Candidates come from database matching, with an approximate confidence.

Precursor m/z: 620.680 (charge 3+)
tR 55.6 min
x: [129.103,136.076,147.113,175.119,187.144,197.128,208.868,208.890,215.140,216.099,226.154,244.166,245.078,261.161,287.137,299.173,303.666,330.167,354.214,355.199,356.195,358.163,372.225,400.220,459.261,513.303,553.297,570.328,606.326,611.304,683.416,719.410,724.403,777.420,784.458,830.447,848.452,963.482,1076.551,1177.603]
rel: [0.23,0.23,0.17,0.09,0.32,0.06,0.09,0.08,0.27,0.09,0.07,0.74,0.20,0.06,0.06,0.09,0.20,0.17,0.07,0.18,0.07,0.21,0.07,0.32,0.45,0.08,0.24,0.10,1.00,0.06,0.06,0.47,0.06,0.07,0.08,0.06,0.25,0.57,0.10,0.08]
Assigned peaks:
129.103 → y1-H2O
147.113 → y1
187.144 → a2
197.128 → b2-H2O
215.140 → b2
216.099 → internal TN
226.154 → y2-H2O
244.166 → y2
245.078 → internal DE
261.161 → internal LF
287.137 → internal TNA
299.173 → internal NAL
303.666 → y5++
330.167 → internal TLD
354.214 → y3-H2O
355.199 → y3-NH3
356.195 → internal NALG
358.163 → internal LDE
372.225 → y3
400.220 → b4
459.261 → y4
513.303 → b5
553.297 → b6-NH3
570.328 → b6
606.326 → y5
683.416 → b7
719.410 → y6
784.458 → b8
830.447 → y7-H2O
848.452 → y7
963.482 → y8
1177.603 → y10
Leading candidate: LTNALGITLDELFSQPK
Chance of being right: 99%
Mods: none; Explained intensity: 90%; Backbone bonds with an ion: 14 of 16; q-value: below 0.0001; Observed mass: 1859.018 Da; Residues the ladder does not order: L1-T2, N3-A4

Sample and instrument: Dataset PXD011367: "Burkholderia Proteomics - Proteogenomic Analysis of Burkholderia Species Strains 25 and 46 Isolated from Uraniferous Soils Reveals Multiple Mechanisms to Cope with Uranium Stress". The origin of the sample is Burkholderia sp. H5.7(2011). Experimental condition: strain: SRS-46; genome: SAMN08567954; material: cells; treatment: untreated (no uranium); dose: 0 µM uranium; time: 1 day; medium: 4 M medium with 0.04% yeast extract. Digested with trypsin. Spectra were acquired on Q Exactive.